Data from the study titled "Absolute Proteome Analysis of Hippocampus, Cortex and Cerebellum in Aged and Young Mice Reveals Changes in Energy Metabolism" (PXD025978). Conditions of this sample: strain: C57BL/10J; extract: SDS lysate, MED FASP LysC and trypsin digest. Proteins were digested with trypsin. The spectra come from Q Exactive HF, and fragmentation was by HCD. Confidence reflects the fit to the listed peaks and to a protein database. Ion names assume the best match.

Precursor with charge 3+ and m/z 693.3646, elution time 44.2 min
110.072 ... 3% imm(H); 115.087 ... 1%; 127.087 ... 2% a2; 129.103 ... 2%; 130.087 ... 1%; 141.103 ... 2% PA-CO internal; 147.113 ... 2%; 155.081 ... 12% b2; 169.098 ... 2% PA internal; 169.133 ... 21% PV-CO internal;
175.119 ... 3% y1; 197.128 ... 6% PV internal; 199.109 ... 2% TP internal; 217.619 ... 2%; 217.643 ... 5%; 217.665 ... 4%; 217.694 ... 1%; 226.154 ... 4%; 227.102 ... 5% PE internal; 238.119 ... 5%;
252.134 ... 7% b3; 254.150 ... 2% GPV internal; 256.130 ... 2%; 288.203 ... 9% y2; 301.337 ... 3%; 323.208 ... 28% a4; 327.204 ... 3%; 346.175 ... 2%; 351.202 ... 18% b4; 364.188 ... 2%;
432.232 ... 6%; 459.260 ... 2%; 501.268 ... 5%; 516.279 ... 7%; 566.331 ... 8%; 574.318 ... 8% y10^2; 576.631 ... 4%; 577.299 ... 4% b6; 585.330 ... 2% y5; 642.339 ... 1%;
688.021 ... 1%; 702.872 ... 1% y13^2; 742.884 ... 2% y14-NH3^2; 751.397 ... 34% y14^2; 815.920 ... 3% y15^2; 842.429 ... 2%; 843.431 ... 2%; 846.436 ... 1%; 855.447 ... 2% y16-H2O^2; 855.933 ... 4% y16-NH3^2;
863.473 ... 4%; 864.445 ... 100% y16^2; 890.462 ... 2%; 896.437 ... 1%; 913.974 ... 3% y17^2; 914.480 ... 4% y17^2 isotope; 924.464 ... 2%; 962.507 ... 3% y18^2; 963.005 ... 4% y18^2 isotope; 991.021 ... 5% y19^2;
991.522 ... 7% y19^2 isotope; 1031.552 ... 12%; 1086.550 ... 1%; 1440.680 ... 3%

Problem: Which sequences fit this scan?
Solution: PGPVPEPGAEPHRATPAELR
Confidence: 0.99

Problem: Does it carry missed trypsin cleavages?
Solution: Cleavage did not occur after R13; the total is 1.

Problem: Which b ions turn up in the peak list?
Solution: b2, b3, b4 and b6.